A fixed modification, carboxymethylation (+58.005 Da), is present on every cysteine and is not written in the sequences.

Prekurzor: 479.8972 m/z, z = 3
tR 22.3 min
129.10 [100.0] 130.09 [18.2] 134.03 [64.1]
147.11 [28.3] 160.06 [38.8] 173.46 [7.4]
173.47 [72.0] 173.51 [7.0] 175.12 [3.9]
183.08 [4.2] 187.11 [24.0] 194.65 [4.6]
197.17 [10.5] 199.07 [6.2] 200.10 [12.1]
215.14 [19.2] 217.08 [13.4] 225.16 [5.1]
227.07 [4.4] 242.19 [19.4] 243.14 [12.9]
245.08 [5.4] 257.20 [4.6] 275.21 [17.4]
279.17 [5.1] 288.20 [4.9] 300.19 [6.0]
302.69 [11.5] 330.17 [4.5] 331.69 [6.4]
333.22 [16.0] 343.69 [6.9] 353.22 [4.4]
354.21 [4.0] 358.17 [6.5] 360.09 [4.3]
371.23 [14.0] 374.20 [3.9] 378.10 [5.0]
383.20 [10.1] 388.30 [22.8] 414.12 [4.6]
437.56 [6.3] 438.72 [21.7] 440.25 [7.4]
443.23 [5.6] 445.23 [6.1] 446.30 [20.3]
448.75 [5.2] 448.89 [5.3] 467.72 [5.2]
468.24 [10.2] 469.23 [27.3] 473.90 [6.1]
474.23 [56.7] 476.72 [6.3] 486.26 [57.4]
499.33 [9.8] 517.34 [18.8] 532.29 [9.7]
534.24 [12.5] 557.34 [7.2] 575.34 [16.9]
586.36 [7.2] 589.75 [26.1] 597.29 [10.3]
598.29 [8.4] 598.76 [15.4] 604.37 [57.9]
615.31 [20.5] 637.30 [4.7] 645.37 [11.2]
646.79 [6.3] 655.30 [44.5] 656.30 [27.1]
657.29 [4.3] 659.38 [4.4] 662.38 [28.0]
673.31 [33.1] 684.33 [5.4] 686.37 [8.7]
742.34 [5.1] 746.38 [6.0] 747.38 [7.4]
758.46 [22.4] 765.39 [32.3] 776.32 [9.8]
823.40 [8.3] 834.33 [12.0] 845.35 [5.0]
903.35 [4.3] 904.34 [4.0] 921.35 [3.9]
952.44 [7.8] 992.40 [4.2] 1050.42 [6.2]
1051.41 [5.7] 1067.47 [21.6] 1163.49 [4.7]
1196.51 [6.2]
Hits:
1. KDLEESM[Oxidation]EEALK, probability 85%
Modifications: oxidation on M7; Precursor error: -0.5 ppm; Order not fixed by the main ion series: D2-E4, S6-A10
Fragment assignments: y1-H2O+ at 129.10, b4+ at 486.26, parent-NH3+++ at 474.23, y11++ at 655.30, y1+ at 147.11, b4-NH3+ at 469.23, b10++ at 589.75, b5+ at 615.31, y2-H2O+ at 242.19, y1-NH3+ at 130.09, b5-H2O+ at 597.29, y7+ at 823.40, y8+ at 952.44, internal DLE at 358.17, y11-NH3++ at 646.79, y8++ at 476.72, parent-H2O+++ at 473.90, b6-H2O+ at 684.33, y8-H2O++ at 467.72, b11-H2O++ at 637.30

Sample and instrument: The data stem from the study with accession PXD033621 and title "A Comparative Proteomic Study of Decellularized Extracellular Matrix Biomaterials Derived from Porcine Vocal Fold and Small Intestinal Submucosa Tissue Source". The sample comes from Sus scrofa. Sample conditions: material: vocal fold; treatment: decellularized. Proteins were proteolysed with trypsin. Spectra were acquired on Orbitrap Fusion.